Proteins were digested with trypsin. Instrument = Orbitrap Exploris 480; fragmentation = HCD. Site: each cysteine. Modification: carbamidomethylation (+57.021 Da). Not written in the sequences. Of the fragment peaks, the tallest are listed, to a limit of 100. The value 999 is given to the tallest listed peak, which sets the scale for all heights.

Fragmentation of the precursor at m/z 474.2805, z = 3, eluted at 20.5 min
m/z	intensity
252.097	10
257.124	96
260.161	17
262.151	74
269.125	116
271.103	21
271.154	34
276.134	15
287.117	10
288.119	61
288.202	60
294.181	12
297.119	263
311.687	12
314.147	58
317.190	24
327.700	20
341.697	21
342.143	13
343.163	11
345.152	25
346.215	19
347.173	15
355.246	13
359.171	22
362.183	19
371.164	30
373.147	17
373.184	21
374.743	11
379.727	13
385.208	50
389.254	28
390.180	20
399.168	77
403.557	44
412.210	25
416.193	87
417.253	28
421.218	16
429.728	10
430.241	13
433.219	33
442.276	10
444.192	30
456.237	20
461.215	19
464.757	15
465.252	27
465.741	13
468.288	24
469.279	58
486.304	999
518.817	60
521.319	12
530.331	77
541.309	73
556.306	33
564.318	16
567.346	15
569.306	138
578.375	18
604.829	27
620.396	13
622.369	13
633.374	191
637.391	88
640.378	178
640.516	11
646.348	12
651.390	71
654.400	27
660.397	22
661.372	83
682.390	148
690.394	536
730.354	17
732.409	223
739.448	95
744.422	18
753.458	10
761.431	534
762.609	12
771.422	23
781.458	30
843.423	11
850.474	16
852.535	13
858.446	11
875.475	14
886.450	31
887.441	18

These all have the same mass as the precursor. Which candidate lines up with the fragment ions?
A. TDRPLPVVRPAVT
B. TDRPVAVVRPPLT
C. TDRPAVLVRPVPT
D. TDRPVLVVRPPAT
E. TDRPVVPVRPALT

Which one? D, TDRPVLVVRPPAT.

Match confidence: 0.99
Peak identities: [(262.151, "y5-18^2"), (311.687, "y6-18^2"), (341.697, "b6^2"), (373.184, "b3"), (385.208, "y4"), (518.817, "b9^2"), (541.309, "y5"), (567.346, "b10^2"), (569.306, "b5"), (622.369, "y6-18"), (640.378, "y6"), (651.390, "b12^2"), (660.397, "y12^2"), (682.390, "b6"), (739.448, "y7"), (753.458, "a7"), (781.458, "b7"), (852.535, "y8")]
Another precursor seems to contribute: SEAMIELR, charge 2, m/z 474.75; its peaks: b3 288.119, y2 288.202, y4 530.331, y5 661.372, y6 732.409